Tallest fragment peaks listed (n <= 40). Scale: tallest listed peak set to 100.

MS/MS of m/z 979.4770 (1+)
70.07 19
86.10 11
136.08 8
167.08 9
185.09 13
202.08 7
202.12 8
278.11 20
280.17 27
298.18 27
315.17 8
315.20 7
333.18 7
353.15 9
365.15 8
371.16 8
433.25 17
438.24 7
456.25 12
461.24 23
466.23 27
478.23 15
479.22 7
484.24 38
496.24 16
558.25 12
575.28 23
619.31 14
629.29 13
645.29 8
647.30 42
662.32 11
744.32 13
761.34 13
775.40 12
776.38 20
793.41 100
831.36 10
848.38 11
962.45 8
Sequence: GEPSLYNSL
ID confidence: very high
Molecular formula: C43H66N10O16; Theoretical neutral mass: 978.4658 Da; Cleavages seen: 6 of 8; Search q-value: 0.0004; Neutral mass: 978.470 Da; Stretches of unproven order: G1-E2, P3-S4
Peak assignments:
70.07 P immonium
86.10 L/I immonium
136.08 Y immonium
167.08 int. PS-H2O
185.09 int. PS
202.08 int. NS
278.11 int. YN
280.17 int. PSL-H2O
298.18 int. PSL
315.17 y3-H2O
333.18 y3
353.15 b4-H2O
365.15 int. YNS
371.16 b4
456.25 a5
461.24 int. PSLY
466.23 b5-H2O
478.23 y4-H2O
479.22 y4-NH3
484.24 b5
496.24 y4
575.28 int. PSLYN
619.31 a6
629.29 b6-H2O
647.30 b6
662.32 int. PSLYNS
744.32 b7-NH3
761.34 b7
775.40 y7-H2O
776.38 y7-NH3
793.41 y7
831.36 b8-NH3
848.38 b8
962.45 p-NH3

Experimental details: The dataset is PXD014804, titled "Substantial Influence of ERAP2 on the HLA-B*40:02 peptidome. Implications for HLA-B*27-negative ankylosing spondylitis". The biological source of the sample is Homo sapiens. The sample: strain: HMy2.C1R transfected with HLA-B*40:02; material: B lymphoblastoid cells; extract: HLA class I-bound peptides (W6/32 immunoaffinity, acid elution). The samples were not digested with a protease. Note that the data were acquired on Q Exactive with HCD fragmentation.